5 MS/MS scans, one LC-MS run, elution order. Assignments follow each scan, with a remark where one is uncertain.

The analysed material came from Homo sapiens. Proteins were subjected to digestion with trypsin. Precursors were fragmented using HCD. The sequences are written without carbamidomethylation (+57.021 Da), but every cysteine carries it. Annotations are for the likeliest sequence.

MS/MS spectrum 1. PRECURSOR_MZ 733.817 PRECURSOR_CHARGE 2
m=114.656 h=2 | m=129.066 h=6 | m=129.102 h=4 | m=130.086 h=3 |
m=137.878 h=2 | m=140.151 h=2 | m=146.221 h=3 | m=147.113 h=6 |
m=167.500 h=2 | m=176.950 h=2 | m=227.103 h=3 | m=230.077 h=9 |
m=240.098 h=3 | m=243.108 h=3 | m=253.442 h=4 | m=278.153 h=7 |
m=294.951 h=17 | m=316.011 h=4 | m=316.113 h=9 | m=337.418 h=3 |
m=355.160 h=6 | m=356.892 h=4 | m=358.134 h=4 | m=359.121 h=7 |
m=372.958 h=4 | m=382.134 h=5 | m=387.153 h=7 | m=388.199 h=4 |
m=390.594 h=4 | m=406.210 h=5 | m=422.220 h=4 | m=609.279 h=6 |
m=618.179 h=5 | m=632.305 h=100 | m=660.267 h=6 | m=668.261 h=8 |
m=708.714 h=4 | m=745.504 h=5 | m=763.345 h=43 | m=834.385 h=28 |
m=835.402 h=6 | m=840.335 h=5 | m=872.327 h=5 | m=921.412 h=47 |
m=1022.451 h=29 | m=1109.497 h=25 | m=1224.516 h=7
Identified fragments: 129.066 (b2) | 129.102 (y1-H2O) | 130.086 (y1-NH3) | 147.113 (y1) | 227.103 (int(PE)) | 230.077 (int(ND)) | 243.108 (b3) | 278.153 (y2) | 355.160 (int(PEQ)) | 358.134 (b4) | 388.199 (y3-H2O) | 406.210 (y3) | 632.305 (y5) | 763.345 (y6) | 834.385 (y7) | 921.412 (y8) | 1022.451 (y9) | 1109.497 (y10) | 1224.516 (y11)
Rank 1: GANDSTSAMPEQMK
Reliability: 99%
Matched intensity: 71%

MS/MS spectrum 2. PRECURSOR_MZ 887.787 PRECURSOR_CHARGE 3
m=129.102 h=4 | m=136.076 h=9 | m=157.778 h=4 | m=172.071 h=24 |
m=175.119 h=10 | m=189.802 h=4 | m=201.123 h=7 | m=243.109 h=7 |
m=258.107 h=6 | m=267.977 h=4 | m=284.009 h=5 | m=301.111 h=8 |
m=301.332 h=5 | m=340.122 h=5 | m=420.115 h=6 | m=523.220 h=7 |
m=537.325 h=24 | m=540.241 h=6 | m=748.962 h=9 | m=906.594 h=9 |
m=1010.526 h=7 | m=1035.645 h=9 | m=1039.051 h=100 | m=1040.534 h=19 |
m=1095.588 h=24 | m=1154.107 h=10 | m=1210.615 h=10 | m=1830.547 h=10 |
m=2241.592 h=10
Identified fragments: 136.076 (imm Y) | 172.071 (b2) | 175.119 (y1) | 243.109 (b3) | 340.122 (b4-NH3) | 537.325 (y4) | 906.594 (y7) | 1010.526 (y16²⁺) | 1035.645 (y8) | 1039.051 (y17²⁺) | 1095.588 (y18²⁺)
Rank 1: GNANDIGMDYDYALLELKKPHKR
Reliability: 90%
Matched intensity: 63%

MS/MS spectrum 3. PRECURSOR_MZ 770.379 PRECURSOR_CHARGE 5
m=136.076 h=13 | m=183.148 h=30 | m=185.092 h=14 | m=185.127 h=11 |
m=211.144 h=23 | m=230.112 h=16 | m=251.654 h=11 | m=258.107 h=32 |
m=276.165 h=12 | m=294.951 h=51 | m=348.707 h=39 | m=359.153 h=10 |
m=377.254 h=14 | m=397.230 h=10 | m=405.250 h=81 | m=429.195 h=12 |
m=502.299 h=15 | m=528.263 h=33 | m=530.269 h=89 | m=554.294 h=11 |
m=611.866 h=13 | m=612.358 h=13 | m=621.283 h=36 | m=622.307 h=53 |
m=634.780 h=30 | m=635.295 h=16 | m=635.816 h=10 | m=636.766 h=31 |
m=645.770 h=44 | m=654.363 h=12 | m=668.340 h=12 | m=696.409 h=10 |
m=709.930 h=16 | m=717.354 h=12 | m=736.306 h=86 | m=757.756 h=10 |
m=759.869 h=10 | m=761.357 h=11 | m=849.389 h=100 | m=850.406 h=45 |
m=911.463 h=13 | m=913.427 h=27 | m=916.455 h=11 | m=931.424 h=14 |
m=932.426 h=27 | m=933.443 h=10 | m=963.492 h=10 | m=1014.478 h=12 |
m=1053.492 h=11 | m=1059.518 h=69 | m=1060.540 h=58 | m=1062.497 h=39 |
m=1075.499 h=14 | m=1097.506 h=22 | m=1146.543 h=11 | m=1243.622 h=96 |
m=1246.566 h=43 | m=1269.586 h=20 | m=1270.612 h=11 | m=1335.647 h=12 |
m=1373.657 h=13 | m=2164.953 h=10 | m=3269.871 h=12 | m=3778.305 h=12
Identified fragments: 183.148 (int(PL-CO)) | 185.092 (int(PS)) | 185.127 (b2) | 211.144 (int(PL)) | 230.112 (int(TQ)) | 258.107 (int(QE)) | 276.165 (y2) | 359.153 (int(QET)) | 405.250 (int(PPPL)) | 429.195 (b4) | 502.299 (int(PPPLP)) | 528.263 (b5) | 530.269 (y9²⁺) | 621.283 (y5) | 622.307 (y11²⁺) | 736.306 (y6) | 849.389 (y7) | 913.427 (b9-H2O) | 931.424 (b9) | 932.426 (b9 13C) | 1053.492 (y19-H2O²⁺) | 1059.518 (y9) | 1062.497 (y19²⁺) | 1146.543 (y10) | 1243.622 (y11) | 1335.647 (b13)
Rank 1: ALDEVTSSQPPPLPPPPPPAQETQEPSPILDSEETR at M+1
Reliability: 50%
Alternatives: ALDEVTSSQPPPLPPPPPPAQ(+0.98)ETQEPSPILDSEETR (confidence 15%); ALDEVTSSQPPPLPPPPPPAQETQ(+0.98)EPSPILDSEETR (confidence 15%)

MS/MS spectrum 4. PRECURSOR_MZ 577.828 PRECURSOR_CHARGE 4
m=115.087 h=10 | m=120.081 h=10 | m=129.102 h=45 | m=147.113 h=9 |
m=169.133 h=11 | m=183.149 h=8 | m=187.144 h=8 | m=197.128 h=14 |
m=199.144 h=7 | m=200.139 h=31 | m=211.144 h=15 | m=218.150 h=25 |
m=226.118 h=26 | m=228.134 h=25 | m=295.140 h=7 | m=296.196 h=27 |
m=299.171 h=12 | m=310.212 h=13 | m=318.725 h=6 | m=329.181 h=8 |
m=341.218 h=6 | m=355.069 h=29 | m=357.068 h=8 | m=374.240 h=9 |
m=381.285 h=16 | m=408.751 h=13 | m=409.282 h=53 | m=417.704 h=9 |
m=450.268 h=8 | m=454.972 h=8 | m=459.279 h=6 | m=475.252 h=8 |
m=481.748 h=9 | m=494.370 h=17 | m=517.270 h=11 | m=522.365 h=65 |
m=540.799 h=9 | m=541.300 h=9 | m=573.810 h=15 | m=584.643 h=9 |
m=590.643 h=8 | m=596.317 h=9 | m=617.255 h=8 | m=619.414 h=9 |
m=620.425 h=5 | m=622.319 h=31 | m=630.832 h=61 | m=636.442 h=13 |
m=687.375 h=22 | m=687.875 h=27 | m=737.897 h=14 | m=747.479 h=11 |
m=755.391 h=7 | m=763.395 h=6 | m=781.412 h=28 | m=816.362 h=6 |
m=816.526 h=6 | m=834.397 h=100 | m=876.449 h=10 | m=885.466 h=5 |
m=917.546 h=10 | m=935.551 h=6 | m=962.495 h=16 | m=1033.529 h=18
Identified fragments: 120.081 (imm F) | 129.102 (y1-H2O) | 147.113 (y1) | 169.133 (int(PV-CO)) | 183.149 (a2) | 197.128 (int(PV)) | 199.144 (int(VV)) | 200.139 (y2-H2O) | 211.144 (b2) | 218.150 (y2) | 226.118 (int(PQ)) | 228.134 (int(LN)) | 296.196 (int(PVV)) | 299.171 (int(NLA)) | 310.212 (b3) | 329.181 (y3-H2O) | 341.218 (int(LNL)) | 381.285 (a4) | 409.282 (b4) | 417.704 (y8²⁺) | 475.252 (y5) | 481.748 (y9²⁺) | 494.370 (a5) | 517.270 (y10²⁺) | 522.365 (b5) | 573.810 (y11²⁺) | 596.317 (y17³⁺) | 617.255 (int(PDFGAE)) | 619.414 (b6) | 622.319 (y6) | 630.832 (y12²⁺) | 687.375 (y13²⁺) | 687.875 (y13²⁺ 13C) | 737.897 (y14²⁺) | 747.479 (b7) | 781.412 (y15²⁺) | 834.397 (y8) | 917.546 (b9-H2O) | 935.551 (b9) | 962.495 (y9) | 1033.529 (y10)
Rank 1: LPVVLPQSTLNLAKPDFGAEAK
Reliability: 98%
Matched intensity: 81%

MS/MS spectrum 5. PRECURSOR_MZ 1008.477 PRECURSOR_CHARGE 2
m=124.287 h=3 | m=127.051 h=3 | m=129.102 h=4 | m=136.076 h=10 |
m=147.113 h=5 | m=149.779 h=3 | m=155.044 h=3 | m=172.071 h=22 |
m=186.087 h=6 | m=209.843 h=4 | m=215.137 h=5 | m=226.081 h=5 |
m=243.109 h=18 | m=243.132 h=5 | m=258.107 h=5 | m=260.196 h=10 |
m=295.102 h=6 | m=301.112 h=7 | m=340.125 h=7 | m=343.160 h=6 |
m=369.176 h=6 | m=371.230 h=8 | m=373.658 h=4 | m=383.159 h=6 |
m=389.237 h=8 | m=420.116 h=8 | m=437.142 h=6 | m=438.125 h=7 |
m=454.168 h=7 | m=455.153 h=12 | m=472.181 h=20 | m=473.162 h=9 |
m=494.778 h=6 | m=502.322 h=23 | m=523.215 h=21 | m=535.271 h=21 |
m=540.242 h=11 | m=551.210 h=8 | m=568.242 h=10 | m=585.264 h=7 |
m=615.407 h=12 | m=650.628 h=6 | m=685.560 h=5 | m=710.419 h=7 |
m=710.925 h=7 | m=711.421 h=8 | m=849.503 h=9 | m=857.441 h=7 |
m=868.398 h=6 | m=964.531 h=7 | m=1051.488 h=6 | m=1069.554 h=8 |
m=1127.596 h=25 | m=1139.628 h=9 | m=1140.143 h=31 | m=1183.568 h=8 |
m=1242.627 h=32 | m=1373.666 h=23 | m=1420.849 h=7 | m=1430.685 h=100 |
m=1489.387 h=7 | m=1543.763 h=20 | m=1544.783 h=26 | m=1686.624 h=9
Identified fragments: 129.102 (y1-H2O) | 136.076 (imm Y) | 147.113 (y1) | 155.044 (b2-NH3) | 172.071 (b2) | 186.087 (int(NA)) | 215.137 (int(LE-CO)) | 226.081 (b3-NH3) | 243.109 (b3) | 243.132 (int(LE)) | 260.196 (y2) | 301.112 (int(AND)) | 340.125 (b4-NH3) | 343.160 (int(NDI)) | 371.230 (y3-H2O) | 389.237 (y3) | 454.168 (b5-H2O) | 455.153 (b5-NH3) | 472.181 (b5) | 502.322 (y4) | 568.242 (b6-NH3) | 585.264 (b6) | 615.407 (y5) | 849.503 (y7) | 964.531 (y8) | 1127.596 (y9) | 1242.627 (y10) | 1373.666 (y11) | 1430.685 (y12) | 1543.763 (y13)
Rank 1: GNANDIGMDYDYALLELK at M+1
Reliability: 90%
Matched intensity: 59%